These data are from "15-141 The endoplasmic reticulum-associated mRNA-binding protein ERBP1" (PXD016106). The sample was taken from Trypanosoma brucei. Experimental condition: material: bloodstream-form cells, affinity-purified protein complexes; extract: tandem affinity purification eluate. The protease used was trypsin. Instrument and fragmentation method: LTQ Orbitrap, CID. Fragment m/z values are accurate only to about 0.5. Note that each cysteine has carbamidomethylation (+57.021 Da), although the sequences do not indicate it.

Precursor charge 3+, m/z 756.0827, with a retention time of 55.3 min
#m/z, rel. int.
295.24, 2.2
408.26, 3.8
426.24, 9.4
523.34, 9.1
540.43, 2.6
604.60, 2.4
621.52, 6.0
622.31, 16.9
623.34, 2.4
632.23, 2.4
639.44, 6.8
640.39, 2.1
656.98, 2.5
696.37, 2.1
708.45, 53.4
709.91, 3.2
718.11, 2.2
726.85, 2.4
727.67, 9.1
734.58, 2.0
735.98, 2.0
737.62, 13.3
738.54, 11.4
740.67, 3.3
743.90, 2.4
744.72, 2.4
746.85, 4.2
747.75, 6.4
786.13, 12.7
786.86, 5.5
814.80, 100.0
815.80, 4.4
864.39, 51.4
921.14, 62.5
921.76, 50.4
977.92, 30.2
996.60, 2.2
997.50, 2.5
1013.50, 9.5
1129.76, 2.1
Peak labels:
mz,ion
295.24,b_4-H2O
408.26,b_5-H2O
426.24,b_5
523.34,b_6-NH3
540.43,b_6
621.52,b_7-H2O
622.31,b_7-NH3
623.34,b_7-NH3+i
639.44,b_7
640.39,b_7+i
696.37,b_8
708.45,y_20(3+)
737.62,y_13(2+)
786.13,y_14(2+)
814.80,y_15(2+)
864.39,y_16(2+)
921.14,y_17(2+)
977.92,y_18(2+)
1013.50,y_19(2+)
Putative peptide: SGPALNVGPIATAMRDTVQVLR (prob. 0.90)
Molecular formula: C97H168N30O30S | Explained intensity: 76% | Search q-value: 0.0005 | Species: Trypanosoma brucei